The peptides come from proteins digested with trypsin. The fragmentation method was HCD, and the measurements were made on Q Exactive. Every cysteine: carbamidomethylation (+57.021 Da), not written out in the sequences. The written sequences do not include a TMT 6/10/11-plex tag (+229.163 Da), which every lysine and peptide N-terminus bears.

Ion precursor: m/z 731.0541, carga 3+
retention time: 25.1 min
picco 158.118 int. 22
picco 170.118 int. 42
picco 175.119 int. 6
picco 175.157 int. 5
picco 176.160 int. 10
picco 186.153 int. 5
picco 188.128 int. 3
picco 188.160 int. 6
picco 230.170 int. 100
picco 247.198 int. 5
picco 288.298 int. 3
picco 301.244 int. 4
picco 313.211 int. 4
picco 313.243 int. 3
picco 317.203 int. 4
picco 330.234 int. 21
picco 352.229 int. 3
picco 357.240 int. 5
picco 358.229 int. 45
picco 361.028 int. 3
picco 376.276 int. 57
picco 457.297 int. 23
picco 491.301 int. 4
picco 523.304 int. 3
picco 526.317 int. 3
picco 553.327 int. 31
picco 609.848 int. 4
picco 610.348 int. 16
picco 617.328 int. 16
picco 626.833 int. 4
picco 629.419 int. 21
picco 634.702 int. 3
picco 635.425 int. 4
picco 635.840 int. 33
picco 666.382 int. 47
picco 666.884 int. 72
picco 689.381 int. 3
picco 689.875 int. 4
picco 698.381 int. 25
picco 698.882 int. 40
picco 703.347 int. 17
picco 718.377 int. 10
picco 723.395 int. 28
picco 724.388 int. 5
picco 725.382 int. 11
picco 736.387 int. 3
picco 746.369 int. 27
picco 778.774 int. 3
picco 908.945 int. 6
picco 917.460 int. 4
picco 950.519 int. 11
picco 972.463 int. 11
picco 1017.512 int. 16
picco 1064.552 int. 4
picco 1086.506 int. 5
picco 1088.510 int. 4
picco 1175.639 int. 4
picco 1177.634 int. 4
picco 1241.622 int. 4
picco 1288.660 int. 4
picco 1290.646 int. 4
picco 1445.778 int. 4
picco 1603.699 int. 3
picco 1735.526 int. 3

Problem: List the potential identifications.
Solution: QVCEPENPCKDK
Conf.: high, 99%
Also possible: n/a

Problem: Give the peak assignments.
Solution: 376.276 y1 +K; 491.301 y2 +D; 553.327 y5^2 +PCK; 610.348 y6^2 +N; 1445.778 y8 +PE; 723.395 y8^2; 917.460 y11^2 +VCE; 358.229 b1 +Q; 457.297 b2 +V; 617.328 b3 +C; 746.369 b4 +E; 972.463 b6 +PE; 1086.506 b7 +N; 908.945 y11-NH3^2; 330.234 a1; 718.377 a4; 725.382 parent-NH3^3; 230.170 whole tag

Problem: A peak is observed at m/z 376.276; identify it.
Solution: The peak at m/z 376.276 is assigned to y1, which represents the last residue (K), charge 1+.